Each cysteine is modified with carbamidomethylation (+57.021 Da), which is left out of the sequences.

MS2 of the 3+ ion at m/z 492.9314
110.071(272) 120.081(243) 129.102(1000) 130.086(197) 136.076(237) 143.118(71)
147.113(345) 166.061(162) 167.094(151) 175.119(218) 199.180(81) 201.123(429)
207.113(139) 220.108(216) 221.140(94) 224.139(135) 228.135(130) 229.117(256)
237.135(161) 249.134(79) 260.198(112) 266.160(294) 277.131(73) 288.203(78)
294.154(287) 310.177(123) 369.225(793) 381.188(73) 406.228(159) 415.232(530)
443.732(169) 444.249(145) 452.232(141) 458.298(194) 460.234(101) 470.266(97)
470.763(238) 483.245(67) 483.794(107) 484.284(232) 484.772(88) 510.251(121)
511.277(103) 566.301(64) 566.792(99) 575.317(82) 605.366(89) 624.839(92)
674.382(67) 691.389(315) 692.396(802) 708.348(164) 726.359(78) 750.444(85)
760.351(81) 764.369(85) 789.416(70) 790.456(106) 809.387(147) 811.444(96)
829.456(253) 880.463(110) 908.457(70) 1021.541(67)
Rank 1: VEVQLVTHSDPPR 99%
Error: -0.6 ppm
Intensity explained: 24%
Bonds covered: 7 of 12
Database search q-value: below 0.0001
Precursor neutral mass: 1475.772 Da
Annotated peaks:
y1 +R 175.119
y3 +PP 369.225
y6 +HSD 708.348
y7 +T 809.387
y8 +V 908.457
y9 +L 1021.541
y9++ 511.277
y11++ +VQ 624.839
b2 +VE 229.117
y10-H2O++ 566.301
y10-NH3++ 566.792
b3-H2O 310.177
a2 201.123
imm H 110.071

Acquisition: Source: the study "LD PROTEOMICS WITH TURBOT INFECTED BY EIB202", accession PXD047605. Species: Scophthalmus maximus. Protease: trypsin. The instrument was Q Exactive HF, and the fragmentation method was HCD.